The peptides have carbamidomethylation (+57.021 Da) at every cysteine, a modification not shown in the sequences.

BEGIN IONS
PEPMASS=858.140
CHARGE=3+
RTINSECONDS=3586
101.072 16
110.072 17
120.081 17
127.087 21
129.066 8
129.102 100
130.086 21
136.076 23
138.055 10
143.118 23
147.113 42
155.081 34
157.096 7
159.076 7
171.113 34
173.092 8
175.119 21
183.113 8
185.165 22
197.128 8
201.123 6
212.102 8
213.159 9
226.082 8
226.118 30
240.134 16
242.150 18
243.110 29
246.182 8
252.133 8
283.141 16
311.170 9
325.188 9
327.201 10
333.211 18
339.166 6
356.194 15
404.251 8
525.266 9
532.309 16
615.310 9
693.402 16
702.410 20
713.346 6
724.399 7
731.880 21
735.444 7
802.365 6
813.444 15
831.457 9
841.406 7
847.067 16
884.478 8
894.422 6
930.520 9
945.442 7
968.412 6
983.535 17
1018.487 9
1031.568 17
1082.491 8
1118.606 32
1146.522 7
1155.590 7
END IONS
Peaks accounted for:
imm Q 101.072
y1-H2O 129.102
y1-NH3 130.086
a2 143.118
y1 147.113
b2 171.113
b3 242.150
y2 246.182
b4-H2O 325.188
y3 333.211
y4 404.251
b6-H2O 525.266
y5 532.309
y7 702.410
b8-H2O 724.399
b9 813.444
y8 831.457
b10 884.478
y9 930.520
y10 1031.568
y11 1118.606
b25-NH3(2+) 1155.590
Plausible peptides: {"LGATAEKAAAVGTANKSTVEGIQASVK": "firm, 99%"}
Calculated monoisotopic mass: 2571.3868 Da
Intensity explained: 46%
Bond coverage: 14 of 26
Protein: Vinculin (VCL, P18206)
Location: 640-666
Species: Homo sapiens
Neutral mass: 2571.398 Da
Residues the ladder does not order: L1-G2, T4-A9, V11-K16, G21-I22

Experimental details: Species sampled: Homo sapiens. Conditions of this sample: material: primary fibroblasts; treatment: untreated control; extract: cytoplasmic fraction; method: LC-MS/MS data-dependent, Q Exactive, label-free. The proteins underwent trypsin digestion. Fragment ions were generated by HCD.